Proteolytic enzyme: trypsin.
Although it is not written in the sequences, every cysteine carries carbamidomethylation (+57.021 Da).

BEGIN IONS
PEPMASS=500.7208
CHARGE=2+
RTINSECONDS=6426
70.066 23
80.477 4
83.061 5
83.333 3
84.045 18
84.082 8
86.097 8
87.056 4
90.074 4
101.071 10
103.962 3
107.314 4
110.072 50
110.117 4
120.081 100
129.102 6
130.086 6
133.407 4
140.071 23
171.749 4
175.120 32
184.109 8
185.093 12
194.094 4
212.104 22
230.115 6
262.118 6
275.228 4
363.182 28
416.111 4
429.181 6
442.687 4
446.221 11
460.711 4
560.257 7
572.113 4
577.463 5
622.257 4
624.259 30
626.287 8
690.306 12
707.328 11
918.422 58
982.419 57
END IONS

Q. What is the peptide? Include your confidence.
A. QTFNM[Oxidation]GMR, fairly confident

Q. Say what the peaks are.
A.
- y1, 175.120
- y3, 363.182
- y5, 624.259
- b2, 230.115
- y4-CH4SO, 446.221
- y5-CH4SO, 560.257
- y6-CH4SO, 707.328
- b2-H2O, 212.104
- a1, 101.071
- Imm-Q-NH3, 84.045
- Imm-N, 87.056
- Imm-F, 120.081

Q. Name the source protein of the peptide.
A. TonB-dependent receptor family protein (F7209_00460, A0ABD6HGR4, Helicobacter pylori), residues 427 to 434; it is shared, with other genes numbering 25.